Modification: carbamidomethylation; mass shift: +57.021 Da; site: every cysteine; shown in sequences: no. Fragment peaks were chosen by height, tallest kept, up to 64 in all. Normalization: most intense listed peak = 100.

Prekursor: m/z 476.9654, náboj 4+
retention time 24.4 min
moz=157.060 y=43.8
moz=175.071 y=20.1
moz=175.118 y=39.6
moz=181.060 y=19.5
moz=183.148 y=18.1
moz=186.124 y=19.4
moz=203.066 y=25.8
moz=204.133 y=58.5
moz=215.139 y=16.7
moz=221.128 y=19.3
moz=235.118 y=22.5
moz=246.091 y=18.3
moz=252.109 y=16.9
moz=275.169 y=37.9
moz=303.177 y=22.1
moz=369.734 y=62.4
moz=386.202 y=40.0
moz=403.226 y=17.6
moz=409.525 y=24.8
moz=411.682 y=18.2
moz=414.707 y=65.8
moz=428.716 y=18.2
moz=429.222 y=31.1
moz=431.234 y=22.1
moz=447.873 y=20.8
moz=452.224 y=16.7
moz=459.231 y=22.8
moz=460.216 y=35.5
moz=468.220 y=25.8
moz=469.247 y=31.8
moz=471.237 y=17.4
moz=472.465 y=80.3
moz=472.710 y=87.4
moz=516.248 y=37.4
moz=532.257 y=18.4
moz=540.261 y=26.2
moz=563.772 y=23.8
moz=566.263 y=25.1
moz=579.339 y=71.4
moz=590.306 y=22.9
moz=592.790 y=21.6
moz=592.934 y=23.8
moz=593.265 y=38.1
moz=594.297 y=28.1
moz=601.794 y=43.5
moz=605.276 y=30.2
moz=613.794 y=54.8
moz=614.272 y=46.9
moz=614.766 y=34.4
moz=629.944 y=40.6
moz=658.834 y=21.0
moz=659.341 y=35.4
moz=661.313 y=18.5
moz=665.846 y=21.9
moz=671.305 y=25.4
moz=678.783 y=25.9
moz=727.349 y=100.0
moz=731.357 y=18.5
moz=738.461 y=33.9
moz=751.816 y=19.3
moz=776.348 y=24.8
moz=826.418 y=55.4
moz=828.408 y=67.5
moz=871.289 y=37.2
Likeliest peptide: QDDDREEKLDEEQAGK
Probability correct: 0.90
Alternatives: none found
Modifications: none; Mass error: -3.7 ppm; Share of listed intensity explained: 27%; Cleavages seen: 7 of 15; Protein match: ATP-dependent RNA helicase (Ddx24, A0A8C2LMX8); Residues: 384-399; Taxon: Cricetulus griseus; Measured neutral mass: 1903.832 Da; Residues whose order the peaks leave open: D4-L9, G15-K16
Marked peaks:
moz=157.060 y=43.8 id=?
moz=175.071 y=20.1 id=?
moz=175.118 y=39.6 id=?
moz=181.060 y=19.5 id=?
moz=183.148 y=18.1 id=?
moz=186.124 y=19.4 id=y2-H2O
moz=203.066 y=25.8 id=?
moz=204.133 y=58.5 id=y2
moz=215.139 y=16.7 id=?
moz=221.128 y=19.3 id=?
moz=235.118 y=22.5 id=?
moz=246.091 y=18.3 id=?
moz=252.109 y=16.9 id=?
moz=275.169 y=37.9 id=y3
moz=303.177 y=22.1 id=?
moz=369.734 y=62.4 id=?
moz=386.202 y=40.0 id=y4-NH3
moz=403.226 y=17.6 id=y4
moz=409.525 y=24.8 id=?
moz=411.682 y=18.2 id=?
moz=414.707 y=65.8 id=?
moz=428.716 y=18.2 id=?
moz=429.222 y=31.1 id=?
moz=431.234 y=22.1 id=?
moz=447.873 y=20.8 id=?
moz=452.224 y=16.7 id=?
moz=459.231 y=22.8 id=?
moz=460.216 y=35.5 id=?
moz=468.220 y=25.8 id=?
moz=469.247 y=31.8 id=?
moz=471.237 y=17.4 id=?
moz=472.465 y=80.3 id=precursor-H2O++++
moz=472.710 y=87.4 id=precursor-NH3++++
moz=516.248 y=37.4 id=y13+++
moz=532.257 y=18.4 id=?
moz=540.261 y=26.2 id=?
moz=563.772 y=23.8 id=?
moz=566.263 y=25.1 id=?
moz=579.339 y=71.4 id=?
moz=590.306 y=22.9 id=?
moz=592.790 y=21.6 id=?
moz=592.934 y=23.8 id=y15+++
moz=593.265 y=38.1 id=y15+++ isotope
moz=594.297 y=28.1 id=?
moz=601.794 y=43.5 id=?
moz=605.276 y=30.2 id=?
moz=613.794 y=54.8 id=?
moz=614.272 y=46.9 id=?
moz=614.766 y=34.4 id=?
moz=629.944 y=40.6 id=?
moz=658.834 y=21.0 id=?
moz=659.341 y=35.4 id=?
moz=661.313 y=18.5 id=y6
moz=665.846 y=21.9 id=?
moz=671.305 y=25.4 id=?
moz=678.783 y=25.9 id=b11-NH3++
moz=727.349 y=100.0 id=?
moz=731.357 y=18.5 id=?
moz=738.461 y=33.9 id=?
moz=751.816 y=19.3 id=b12++
moz=776.348 y=24.8 id=y7
moz=826.418 y=55.4 id=?
moz=828.408 y=67.5 id=?
moz=871.289 y=37.2 id=b7-NH3

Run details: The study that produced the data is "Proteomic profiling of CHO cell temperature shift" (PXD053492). The biological source of the sample is Cricetulus griseus. The sample: strain: CHO-K1 (monoclonal antibody producing); material: cells; medium: SFM-II; treatment: 37 °C (no shift). Cleaved with trypsin. The instrument in this experiment was Orbitrap Eclipse; ions were fragmented by HCD.